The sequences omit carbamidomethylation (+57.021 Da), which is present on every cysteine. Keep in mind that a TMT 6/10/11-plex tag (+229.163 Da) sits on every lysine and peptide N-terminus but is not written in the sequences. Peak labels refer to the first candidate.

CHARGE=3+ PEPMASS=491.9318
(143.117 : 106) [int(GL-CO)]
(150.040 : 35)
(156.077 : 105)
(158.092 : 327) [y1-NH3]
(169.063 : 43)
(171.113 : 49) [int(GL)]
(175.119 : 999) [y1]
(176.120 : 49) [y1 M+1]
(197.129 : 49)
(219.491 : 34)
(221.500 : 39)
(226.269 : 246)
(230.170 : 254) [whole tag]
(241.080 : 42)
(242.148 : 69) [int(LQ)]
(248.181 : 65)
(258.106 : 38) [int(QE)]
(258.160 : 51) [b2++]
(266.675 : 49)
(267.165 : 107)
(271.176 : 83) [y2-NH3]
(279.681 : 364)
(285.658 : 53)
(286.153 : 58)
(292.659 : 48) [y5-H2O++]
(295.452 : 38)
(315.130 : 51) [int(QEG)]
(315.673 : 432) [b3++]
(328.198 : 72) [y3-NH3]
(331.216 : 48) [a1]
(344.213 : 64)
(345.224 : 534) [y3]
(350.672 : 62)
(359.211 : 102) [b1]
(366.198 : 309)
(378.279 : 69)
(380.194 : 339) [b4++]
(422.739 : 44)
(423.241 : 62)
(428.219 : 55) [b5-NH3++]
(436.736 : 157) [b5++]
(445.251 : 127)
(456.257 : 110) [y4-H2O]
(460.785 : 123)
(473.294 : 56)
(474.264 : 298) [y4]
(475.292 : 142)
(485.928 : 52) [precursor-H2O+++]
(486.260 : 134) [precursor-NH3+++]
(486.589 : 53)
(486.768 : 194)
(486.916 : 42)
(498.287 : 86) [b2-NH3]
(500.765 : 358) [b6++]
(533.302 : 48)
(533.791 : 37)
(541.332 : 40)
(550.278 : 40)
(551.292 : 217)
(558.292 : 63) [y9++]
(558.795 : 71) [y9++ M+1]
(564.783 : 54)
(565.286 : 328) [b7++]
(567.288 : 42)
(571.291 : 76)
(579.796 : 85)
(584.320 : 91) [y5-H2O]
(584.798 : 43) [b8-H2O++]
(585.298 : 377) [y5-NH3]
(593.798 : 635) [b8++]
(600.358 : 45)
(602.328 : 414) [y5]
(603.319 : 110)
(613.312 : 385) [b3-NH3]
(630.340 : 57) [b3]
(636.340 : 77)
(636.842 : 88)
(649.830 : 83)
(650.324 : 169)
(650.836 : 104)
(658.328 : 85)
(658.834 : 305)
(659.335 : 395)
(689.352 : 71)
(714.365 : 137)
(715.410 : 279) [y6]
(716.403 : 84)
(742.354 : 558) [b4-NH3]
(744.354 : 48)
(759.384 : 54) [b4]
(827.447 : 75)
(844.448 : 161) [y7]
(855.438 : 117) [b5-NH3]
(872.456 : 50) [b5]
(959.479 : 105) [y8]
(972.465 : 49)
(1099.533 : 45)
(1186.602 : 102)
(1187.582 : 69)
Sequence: ERDELQEGLR
Certainty: 99%
Calculated mass: 1472.7786 Da
Bonds covered: 9 of 9
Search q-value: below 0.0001
Precursor neutral mass: 1472.774 Da
Order not shown by the fragments: none

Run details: Species: Homo sapiens. The protease here was trypsin. Spectra were recorded on Orbitrap Fusion using HCD fragmentation.